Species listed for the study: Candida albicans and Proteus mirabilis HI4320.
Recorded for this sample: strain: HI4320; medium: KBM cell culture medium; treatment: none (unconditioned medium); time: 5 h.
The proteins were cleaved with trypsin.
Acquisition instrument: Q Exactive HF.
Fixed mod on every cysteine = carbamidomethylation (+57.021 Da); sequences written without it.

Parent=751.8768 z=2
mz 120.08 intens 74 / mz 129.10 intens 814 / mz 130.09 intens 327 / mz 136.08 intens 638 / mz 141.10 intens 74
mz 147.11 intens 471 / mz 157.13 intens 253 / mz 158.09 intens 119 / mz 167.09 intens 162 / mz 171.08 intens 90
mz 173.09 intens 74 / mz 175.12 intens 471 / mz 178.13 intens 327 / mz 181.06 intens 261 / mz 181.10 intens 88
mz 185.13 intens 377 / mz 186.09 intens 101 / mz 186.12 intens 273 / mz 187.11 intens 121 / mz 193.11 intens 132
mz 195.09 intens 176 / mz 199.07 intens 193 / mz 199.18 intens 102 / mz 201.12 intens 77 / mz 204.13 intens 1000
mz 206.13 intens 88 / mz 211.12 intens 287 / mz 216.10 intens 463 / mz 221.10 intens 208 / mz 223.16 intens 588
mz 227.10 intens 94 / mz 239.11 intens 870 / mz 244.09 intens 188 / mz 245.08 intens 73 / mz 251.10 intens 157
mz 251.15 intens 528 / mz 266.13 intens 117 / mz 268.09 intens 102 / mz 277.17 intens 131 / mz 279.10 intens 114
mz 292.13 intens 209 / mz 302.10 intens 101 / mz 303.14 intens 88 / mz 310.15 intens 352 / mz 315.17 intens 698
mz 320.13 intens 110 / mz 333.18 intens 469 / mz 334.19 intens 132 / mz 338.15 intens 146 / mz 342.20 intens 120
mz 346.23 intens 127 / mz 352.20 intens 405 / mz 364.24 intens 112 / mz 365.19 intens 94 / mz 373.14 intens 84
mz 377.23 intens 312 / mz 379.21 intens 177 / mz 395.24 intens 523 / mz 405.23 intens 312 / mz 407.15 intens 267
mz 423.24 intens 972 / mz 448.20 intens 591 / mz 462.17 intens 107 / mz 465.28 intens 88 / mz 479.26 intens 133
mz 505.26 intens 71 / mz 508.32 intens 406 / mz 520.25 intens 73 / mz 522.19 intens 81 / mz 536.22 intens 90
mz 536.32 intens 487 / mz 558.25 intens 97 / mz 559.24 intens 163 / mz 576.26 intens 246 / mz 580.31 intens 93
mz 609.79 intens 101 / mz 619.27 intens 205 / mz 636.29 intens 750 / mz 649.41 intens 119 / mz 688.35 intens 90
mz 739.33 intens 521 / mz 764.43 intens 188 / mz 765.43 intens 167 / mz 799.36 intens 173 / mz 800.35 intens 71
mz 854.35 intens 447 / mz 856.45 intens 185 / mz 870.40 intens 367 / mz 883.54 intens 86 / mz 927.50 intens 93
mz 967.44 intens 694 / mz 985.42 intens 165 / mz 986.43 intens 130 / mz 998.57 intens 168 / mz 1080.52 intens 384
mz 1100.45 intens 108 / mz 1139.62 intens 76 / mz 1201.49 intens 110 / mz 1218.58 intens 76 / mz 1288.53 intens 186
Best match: IATHIIDYQDEGK, 99%
Mods: none | Calculated monoisotopic mass: 1501.7413 Da | Matched intensity: 53% | Cleavages seen: 10 of 12 | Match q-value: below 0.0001 | Protein: Energy-dependent translational throttle protein EttA (ettA, B4EY48) | Residues: 507-519 | Observed mass: 1501.739 Da | Stretches of unproven order: I1-A2, T3-H4
Peak annotations: 147.11 y1 | 204.13 y2 | 333.18 y3 | 448.20 y4 | 576.26 y5 | 739.33 y6 | 854.35 y7 | 967.44 y8 | 1080.52 y9 | 185.13 b2 | 423.24 b4 | 536.32 b5 | 649.41 b6 | 764.43 b7 | 927.50 b8 | 129.10 y1-H2O | 130.09 y1-NH3 | 186.12 y2-H2O | 187.11 y2-NH3 | 315.17 y3-H2O | 558.25 y5-H2O | 559.24 y5-NH3 | 405.23 b4-H2O | 157.13 a2 | 395.24 a4 | 508.32 a5 | 302.10 internal-DEG | 310.15 internal-ATH | 334.19 internal-THI-H2O | 342.20 internal-IID | 352.20 internal-THI | 364.24 internal-HII | 373.14 internal-QDE | 465.28 internal-THII | 479.26 internal-HIID | 505.26 internal-IIDY | 522.19 internal-DYQD | 136.08 immonium Y